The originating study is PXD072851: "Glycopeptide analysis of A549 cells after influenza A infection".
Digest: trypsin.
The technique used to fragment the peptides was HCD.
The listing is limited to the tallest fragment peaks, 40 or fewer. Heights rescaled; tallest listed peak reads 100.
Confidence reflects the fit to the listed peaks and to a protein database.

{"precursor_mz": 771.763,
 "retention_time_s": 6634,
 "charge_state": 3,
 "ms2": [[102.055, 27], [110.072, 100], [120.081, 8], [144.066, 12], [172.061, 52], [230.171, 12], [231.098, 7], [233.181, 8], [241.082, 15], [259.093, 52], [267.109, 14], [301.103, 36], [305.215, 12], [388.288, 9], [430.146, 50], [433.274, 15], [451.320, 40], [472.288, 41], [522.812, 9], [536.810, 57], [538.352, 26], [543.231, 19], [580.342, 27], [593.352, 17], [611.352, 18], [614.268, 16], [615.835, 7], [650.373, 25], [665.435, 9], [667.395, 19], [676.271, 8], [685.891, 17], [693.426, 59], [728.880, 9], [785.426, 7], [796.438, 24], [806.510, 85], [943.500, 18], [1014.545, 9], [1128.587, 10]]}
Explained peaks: 102.055 imm E, 110.072 imm H, 120.081 imm F, 231.098 int. EE-28, 241.082 int. EE-18, 259.093 int. EE, 267.109 int. HE, 305.215 intact tag, 433.274 b1, 451.320 y1, 472.288 b5^2+, 536.810 b6^2+, 538.352 y2, 580.342 b2, 593.352 b7^2+, 650.373 b8^2+, 665.435 a3, 667.395 y3, 685.891 b9^2+, 693.426 b3, 796.438 y4, 806.510 b4, 943.500 y5, 1014.545 y6, 1128.587 y7
Possible peptides:
1) (tmtpro)-QFLIHELNAFEESK(tmtpro)	0.99
Modifications: a TMTpro tag on the N-terminus and a TMTpro tag on K14 | Elemental formula: C94[13C]14H167N21[15N]4O30 | Monoisotopic mass: 2312.2662 Da | Matched intensity: 73% | Bonds covered: 13 of 13 | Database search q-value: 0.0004 | Stretches of unproven order: none